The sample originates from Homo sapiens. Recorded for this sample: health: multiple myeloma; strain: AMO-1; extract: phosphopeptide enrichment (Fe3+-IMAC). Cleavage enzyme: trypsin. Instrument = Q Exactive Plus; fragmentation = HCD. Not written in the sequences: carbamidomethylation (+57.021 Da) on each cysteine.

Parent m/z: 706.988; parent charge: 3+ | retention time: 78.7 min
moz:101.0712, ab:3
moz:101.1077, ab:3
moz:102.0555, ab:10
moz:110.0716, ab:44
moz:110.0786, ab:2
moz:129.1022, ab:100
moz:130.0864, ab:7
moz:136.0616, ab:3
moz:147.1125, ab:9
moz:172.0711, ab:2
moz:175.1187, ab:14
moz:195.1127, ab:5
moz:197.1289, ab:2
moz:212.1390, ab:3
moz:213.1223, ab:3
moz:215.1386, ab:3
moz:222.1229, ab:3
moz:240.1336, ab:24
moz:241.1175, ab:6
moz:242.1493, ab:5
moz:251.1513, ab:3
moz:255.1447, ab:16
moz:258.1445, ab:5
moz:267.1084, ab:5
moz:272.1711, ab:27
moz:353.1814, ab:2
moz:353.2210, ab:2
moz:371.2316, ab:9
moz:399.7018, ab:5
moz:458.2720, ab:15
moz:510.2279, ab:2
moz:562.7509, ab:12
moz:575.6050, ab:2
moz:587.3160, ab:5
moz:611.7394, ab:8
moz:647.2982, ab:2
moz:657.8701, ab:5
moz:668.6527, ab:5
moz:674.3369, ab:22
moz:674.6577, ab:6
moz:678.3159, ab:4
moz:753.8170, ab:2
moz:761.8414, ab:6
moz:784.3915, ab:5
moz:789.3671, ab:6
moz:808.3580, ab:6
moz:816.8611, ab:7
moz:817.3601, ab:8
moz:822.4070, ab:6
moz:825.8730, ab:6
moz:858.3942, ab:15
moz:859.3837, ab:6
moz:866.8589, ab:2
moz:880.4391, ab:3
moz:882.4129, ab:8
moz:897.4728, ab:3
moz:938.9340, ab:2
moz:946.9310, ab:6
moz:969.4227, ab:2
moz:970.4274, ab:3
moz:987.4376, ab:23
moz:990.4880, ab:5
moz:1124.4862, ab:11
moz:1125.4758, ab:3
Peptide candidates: {"KEIQNGNLHES(ph)DSESVPR": "confident"}
Chemical formula: C83H136N27O36P | Intensity explained: 60% | Backbone bonds with an ion: 11 of 17 | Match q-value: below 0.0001 | Protein: Kinectin (KTN1, Q86UP2)
Fragment annotation: Imm-Q = 101.0712; a1 = 101.1077; Imm-E = 102.0555; Imm-H = 110.0716; int. NG = 172.0711; y1 = 175.1187; int. VP = 197.1289; b2-18 = 240.1336; b2-17 = 241.1175; int. IQ = 242.1493; int. LH = 251.1513; y2-17 = 255.1447; b2 = 258.1445; int. HE = 267.1084; y2 = 272.1711; b3-18 = 353.2210; b3 = 371.2316; y4 = 458.2720; y10-98^2+ = 562.7509; y5 = 587.3160; y10^2+ = 611.7394; y6 = 674.3369; y13^2+ = 753.8170; y14-98^2+ = 761.8414; b7 = 784.3915; y7 = 789.3671; b15-98^2+ = 825.8730; y8-98 = 858.3942; b8-17 = 880.4391; y16-98^2+ = 882.4129; b8 = 897.4728; y17-98^2+ = 946.9310; y9-98 = 987.4376; y10-98 = 1124.4862